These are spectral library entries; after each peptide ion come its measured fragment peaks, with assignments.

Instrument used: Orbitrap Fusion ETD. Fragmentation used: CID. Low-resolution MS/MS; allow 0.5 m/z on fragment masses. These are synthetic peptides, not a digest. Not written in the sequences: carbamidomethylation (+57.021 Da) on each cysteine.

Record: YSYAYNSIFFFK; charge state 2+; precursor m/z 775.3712
360.2	146	?
400.2	134	?
401.3	83	?
434.2	95	?
441.2	124	y3
471.2	214	?
472.2	111	?
485.2	94	b4
517.3	89	?
555.3	77	?
586.3	123	?
587.3	118	?
588.3	252	y4
589.3	77	y4 isotope
595.5	79	?
604.3	157	?
606.3	177	?
607.3	132	?
609.4	103	?
628.3	77	?
629.3	112	?
630.4	80	?
644.5	140	?
650.4	182	?
657.3	85	?
658.3	96	?
660.6	172	?
661.3	113	?
662.2	99	?
664.4	89	?
666.0	89	?
667.0	78	?
674.4	121	?
682.0	92	?
683.0	134	?
684.2	87	?
688.4	87	?
690.4	90	?
700.4	154	?
701.5	88	?
703.5	101	?
710.4	87	?
711.5	88	?
717.4	126	?
718.4	175	?
728.5	115	?
729.4	100	?
731.1	98	?
736.3	83	?
737.5	91	?
738.6	115	?
739.3	75	?
743.5	180	?
745.4	91	?
746.7	452	?
747.5	490	?
749.4	85	?
750.2	78	?
751.1	97	?
752.5	150	?
753.5	169	?
754.4	88	?
756.5	409	?
757.4	999	?
758.3	272	?
760.5	90	?
761.4	102	?
762.4	108	b6
763.4	103	?
766.2	734	parent-H2O++
767.0	161	?
788.3	125	y6
792.4	95	?
793.4	123	?
804.4	181	?
849.3	81	b7
875.5	220	?
876.5	91	?
902.5	276	y7
903.4	93	y7 isotope
928.4	81	?
929.5	105	?
942.4	240	?
943.4	435	?
944.4	190	?
945.5	133	?
962.4	94	b8
963.5	89	?
1041.5	83	?
1042.5	109	?
1045.6	136	?
1046.5	85	?
1065.5	339	y8
1066.5	124	y8 isotope
1078.4	144	?
1115.6	96	?
1136.5	171	y9
1149.5	116	?
1299.6	117	y10
1304.6	110	?
Reliability: confident